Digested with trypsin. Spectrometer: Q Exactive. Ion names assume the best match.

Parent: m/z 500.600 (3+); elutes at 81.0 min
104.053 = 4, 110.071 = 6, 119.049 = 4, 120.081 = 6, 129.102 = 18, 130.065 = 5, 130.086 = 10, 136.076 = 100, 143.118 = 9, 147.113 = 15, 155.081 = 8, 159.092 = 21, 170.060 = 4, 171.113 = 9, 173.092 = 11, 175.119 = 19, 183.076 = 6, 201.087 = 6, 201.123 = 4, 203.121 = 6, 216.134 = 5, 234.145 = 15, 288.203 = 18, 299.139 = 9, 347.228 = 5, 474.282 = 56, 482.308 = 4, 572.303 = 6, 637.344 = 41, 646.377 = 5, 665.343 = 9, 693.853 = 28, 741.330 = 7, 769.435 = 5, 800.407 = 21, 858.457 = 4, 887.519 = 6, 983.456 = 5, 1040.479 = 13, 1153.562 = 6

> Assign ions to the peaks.
147.113: y1, 234.145: y2, 347.228: y3, 646.377: y6, 858.457: y8, 572.303: y10^2+, 665.343: y11^2+, 693.853: y12^2+, 171.113: b2, 1153.562: b10, 129.102: y1-H2O, 130.086: y1-NH3, 216.134: y2-H2O, 143.118: a2, 159.092: immonium W

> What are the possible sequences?
  LGWERPDLGELSK (very strong, 99%)

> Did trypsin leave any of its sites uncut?
There are none.

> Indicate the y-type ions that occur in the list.
y1, y2, y3, y6, y8, y10, y11 and y12.

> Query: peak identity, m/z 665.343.
The ion y11^2+ gives the peak at m/z 665.343; it corresponds to the last 11 residues (WERPDLGELSK), charge 2+.

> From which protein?
NADH dehydrogenase [ubiquinone] 1 alpha subcomplex subunit 8 (ndufa8, A0A8P4KGE9), residues 114 to 126.